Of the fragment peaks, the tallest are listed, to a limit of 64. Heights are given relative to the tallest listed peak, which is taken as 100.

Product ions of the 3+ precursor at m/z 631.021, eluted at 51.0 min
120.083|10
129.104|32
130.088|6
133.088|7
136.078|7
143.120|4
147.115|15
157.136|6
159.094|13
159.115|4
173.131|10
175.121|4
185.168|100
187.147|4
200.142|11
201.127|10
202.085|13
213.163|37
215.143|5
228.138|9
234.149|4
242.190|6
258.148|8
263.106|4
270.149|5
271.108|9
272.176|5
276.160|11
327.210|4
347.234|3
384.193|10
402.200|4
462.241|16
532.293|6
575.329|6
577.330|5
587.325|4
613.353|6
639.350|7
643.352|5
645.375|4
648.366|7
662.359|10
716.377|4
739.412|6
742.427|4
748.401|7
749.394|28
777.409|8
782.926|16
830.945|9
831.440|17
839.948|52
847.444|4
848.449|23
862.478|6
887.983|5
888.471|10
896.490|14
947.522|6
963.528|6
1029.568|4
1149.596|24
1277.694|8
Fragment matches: 185.168: a2, 839.948: y15++, 213.163: b2, 129.104: y1-H2O, 749.394: y6, 1149.596: y10, 831.440: y15-NH3++, 462.241: y3, 782.926: y14++, 147.115: y1, 896.490: y16++, 159.094: immonium W, 202.085: int. NS, 276.160: y2, 200.142: int. LN-CO, 201.127: int. SL, 662.359: y5, 173.131: int. SL-CO, 228.138: int. LN, 830.945: y15-H2O++, 258.148: y2-H2O, 1277.694: y11, 639.350: y11++, 130.088: y1-NH3, 963.528: y8, 739.412: y13++, 242.190: int. LK, 862.478: y7, 575.329: y4, 887.983: y16-NH3++, 215.143: int. TL, 187.147: int. TL-CO, 327.210: b3, 1029.568: b10
Candidate peptides:
1. VLNSSLKGETLSSLWEK	high
Mods: none; Molecular formula: C84H139N21O28; Matched intensity: 74%; Cleavages seen: 14 of 16; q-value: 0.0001; From protein: Mannose-6-phosphate isomerase (manA, A0A1D2LZA3); Position in protein: 50-66; Order not shown by the fragments: S5-L6, G8-E9

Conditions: The sample: material: bacterial cells; medium: meat simulation medium; time: exponential growth phase. The proteins were cleaved with trypsin. MS/MS on Q Exactive HF-X, fragmentation by HCD.